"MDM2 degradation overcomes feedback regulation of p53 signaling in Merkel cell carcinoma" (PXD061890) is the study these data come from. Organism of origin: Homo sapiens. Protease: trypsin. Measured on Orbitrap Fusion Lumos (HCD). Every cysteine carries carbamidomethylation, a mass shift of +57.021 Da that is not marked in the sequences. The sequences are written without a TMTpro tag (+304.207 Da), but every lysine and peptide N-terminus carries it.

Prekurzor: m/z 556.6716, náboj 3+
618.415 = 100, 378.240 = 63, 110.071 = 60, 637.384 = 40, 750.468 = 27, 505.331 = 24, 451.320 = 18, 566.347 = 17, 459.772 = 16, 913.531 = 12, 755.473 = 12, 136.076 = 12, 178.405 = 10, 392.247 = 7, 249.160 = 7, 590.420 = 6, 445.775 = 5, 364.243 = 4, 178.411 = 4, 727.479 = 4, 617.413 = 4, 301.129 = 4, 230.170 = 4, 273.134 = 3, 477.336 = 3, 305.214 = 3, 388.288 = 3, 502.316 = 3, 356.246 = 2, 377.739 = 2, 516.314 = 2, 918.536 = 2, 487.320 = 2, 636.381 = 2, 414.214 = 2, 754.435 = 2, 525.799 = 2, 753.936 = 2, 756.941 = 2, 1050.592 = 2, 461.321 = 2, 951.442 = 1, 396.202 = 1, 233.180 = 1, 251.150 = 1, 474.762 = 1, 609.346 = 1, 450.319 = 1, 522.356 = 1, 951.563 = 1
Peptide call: SILHYIADK - 0.99
Mods: only the fixed ones
Calculated monoisotopic mass: 1666.9903 Da
Precursor mass error: +1.6 ppm
Intensity explained: 88%
Bond coverage: 8 of 8
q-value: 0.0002
Protein match: Glutathione S-transferase A4 (GSTA4, O15217)
Organism: Homo sapiens
Precursor neutral mass: 1666.993 Da
Order taken from the database: none
Matched peaks: 110.07 is imm(H), 136.08 is imm(Y), 251.15 is internal LH, 273.13 is internal HY-CO, 301.13 is internal HY, 305.21 is tag ion, 378.24 is b4 2+, 392.25 is b1, 414.21 is internal LHY, 451.32 is y1, 459.77 is b5 2+, 477.34 is a2, 487.32 is b2-H2O, 505.33 is b2, 516.31 is b6 2+, 525.80 is y6 2+, 566.35 is y2, 590.42 is a3, 609.35 is b8 2+, 618.42 is b3, 637.38 is y3, 727.48 is a4, 750.47 is y4, 755.47 is b4, 913.53 is y5, 918.54 is b5, 1050.59 is y6